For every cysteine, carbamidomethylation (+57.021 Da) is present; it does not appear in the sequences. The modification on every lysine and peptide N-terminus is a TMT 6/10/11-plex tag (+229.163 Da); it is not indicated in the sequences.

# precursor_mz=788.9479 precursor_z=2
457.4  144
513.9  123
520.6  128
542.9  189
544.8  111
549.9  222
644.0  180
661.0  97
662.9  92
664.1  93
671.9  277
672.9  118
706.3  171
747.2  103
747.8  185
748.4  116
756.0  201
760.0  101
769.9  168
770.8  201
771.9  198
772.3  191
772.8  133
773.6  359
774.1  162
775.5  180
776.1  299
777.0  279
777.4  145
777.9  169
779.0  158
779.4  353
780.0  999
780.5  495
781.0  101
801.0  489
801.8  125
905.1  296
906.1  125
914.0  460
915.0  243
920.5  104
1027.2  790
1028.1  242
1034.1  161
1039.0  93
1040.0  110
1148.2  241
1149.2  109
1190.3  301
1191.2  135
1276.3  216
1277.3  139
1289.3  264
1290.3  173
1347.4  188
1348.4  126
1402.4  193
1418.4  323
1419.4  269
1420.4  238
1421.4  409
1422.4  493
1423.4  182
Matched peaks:
mz,ion
549.9,y4+
776.1,y6+ +IL
905.1,y7+ +E
1034.1,y8+ +E
1148.2,y9+ +N
1276.3,y10+ +Q
542.9,b3+ +AQN
671.9,b4+ +E
801.0,b5+ +E
1027.2,b7+ +IL
1190.3,b8+ +Y
1289.3,b9+ +V
1402.4,b10+ +L
644.0,a4+
780.0,p-H2O++
780.5,p-NH3++
672.9,b4+ 13C
801.8,b5+ 13C
906.1,y7+ 13C
1028.1,b7+ 13C
1149.2,y9+ 13C
1191.2,b8+ 13C
1277.3,y10+ 13C
1290.3,b9+ 13C
Ranked matches:
1. AQNEEILYVLR - 98%
PTMs: only the fixed ones
Chemical formula: C68[13C]4H118N17[15N]O21
Precursor mass error: -0.7 ppm
Matched intensity: 47%
Backbone bonds with an ion: 9 of 10
Source protein: UDP-glucose:glycoprotein glucosyltransferase 2 (UGGT2, Q9NYU1)
Organism: Homo sapiens
Precursor neutral mass: 1575.881 Da
Order taken from the database: none

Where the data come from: The sample was sourced from Homo sapiens. Experimental condition: material: lens capsule; fraction: 21% acetonitrile elution step. Proteolysis was carried out with trypsin. The mass spectrometer used was Orbitrap Fusion, with CID as the fragmentation method. Low-resolution MS/MS; allow 0.5 m/z on fragment masses.